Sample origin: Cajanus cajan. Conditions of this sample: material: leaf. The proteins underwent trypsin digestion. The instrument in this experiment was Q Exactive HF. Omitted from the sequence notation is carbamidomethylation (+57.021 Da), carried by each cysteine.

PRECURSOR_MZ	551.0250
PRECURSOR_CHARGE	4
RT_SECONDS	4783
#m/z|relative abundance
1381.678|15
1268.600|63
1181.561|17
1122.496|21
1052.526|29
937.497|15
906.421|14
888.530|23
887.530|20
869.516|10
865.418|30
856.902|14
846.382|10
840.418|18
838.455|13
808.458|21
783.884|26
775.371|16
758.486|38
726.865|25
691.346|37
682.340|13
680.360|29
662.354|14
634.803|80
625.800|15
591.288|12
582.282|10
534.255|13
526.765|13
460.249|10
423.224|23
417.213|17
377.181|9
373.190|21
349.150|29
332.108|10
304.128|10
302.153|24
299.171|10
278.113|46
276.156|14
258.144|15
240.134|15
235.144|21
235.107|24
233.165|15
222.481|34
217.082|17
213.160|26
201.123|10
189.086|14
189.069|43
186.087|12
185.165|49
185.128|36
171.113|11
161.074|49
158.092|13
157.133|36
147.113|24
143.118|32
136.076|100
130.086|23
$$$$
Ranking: {"GMLAVYNALSEDEKKEFEK": "99%"}
Elemental formula: C97H153N23O33S
Explained intensity: 75%
Backbone bonds with an ion: 16 of 18
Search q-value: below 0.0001
Protein: Ketol-acid reductoisomerase, chloroplastic (KK1_028645, A0A151S497)
Residues: 347-365
Observed mass: 2200.071 Da
Order not shown by the fragments: G1-M2, K15-E16
Fragment matches: y1-NH3 = 130.086; immonium Y = 136.076; internal AV-CO = 143.118; y1 = 147.113; internal LA-CO = 157.133; internal NA-CO = 158.092; a2 = 161.074; internal AV = 171.113; internal LA = 185.128; internal NA = 186.087; b2 = 189.069; internal SE-CO = 189.086; internal LS = 201.123; internal SE = 217.082; y2-H2O = 258.144; y2 = 276.156; internal YN = 278.113; internal NAL = 299.171; b3 = 302.153; internal SED = 332.108; internal YNA = 349.150; b4 = 373.190; internal VYN = 377.181; y3 = 423.224; y7-H2O^2 = 460.249; y8^2 = 526.765; y4-H2O = 534.255; y9-H2O^2 = 582.282; y9^2 = 591.288; y10-H2O^2 = 625.800; y10^2 = 634.803; y5-H2O = 662.354; y5 = 680.360; y11-H2O^2 = 682.340; y11^2 = 691.346; y12^2 = 726.865; y13-NH3^2 = 775.371; y13^2 = 783.884; y6 = 808.458; y14-NH3^2 = 856.902; y14^2 = 865.418; y7 = 937.497; y8 = 1052.526; y9 = 1181.561; y10 = 1268.600; y11 = 1381.678